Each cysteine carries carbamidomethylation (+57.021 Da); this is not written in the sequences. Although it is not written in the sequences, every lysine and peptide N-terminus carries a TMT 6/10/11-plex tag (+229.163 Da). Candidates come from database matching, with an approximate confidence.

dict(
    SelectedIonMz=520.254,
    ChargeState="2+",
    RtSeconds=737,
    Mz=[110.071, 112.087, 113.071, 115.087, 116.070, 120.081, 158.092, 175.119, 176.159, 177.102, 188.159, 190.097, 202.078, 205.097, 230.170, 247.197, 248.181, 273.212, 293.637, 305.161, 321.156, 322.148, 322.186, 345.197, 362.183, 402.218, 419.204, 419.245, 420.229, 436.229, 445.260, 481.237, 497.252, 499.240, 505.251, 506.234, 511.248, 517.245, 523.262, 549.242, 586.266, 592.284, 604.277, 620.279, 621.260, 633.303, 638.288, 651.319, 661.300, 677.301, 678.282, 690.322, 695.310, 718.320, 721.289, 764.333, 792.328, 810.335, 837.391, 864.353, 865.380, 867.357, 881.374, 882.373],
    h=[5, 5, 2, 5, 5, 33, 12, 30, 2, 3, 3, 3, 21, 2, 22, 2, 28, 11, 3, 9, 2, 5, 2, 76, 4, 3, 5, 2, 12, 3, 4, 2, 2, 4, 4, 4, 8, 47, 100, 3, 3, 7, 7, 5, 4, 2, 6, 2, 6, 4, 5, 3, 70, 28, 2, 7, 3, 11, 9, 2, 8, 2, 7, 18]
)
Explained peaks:
mz,ion
175.119,y1 +R
322.186,y2 +F
436.229,y4 +GG
523.262,y5 +S
638.288,y6 +N[Deamidated]
695.310,y7 +G
345.197,b1 +D
402.218,b2 +G
517.245,b3 +N[Deamidated]
604.277,b4 +S
661.300,b5 +G
718.320,b6 +G
865.380,b7 +F
158.092,y1-NH3
305.161,y2-NH3
362.183,y3-NH3
419.204,y4-NH3
505.251,y5-H2O
506.234,y5-NH3
620.279,y6-H2O
621.260,y6-NH3
677.301,y7-H2O
678.282,y7-NH3
499.240,b3-H2O
586.266,b4-H2O
633.303,a5
690.322,a6
837.391,a7
511.248,prec-H2O++
177.102,internal-GF-CO
205.097,internal-GF
112.087,imm. R-NH3
120.081,imm. F
230.170,intact tag
Leading candidate: DGN[Deamidated]SGGFR
Conf.: 0.99
Mods: deamidation on N3; Chemical formula: C40[13C]4H67N12[15N]O16; Calculated monoisotopic mass: 1038.4933 Da; Explained intensity: 75%; Bond coverage: 7 of 7; Order taken from the database: none

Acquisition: The sample was taken from Chryseobacterium sp. P567. Conditions of this sample: strain: WX1; material: cells; time: 24 h; medium: doxycycline degradation medium. Enzyme: trypsin. Instrument: Orbitrap Exploris 480, HCD.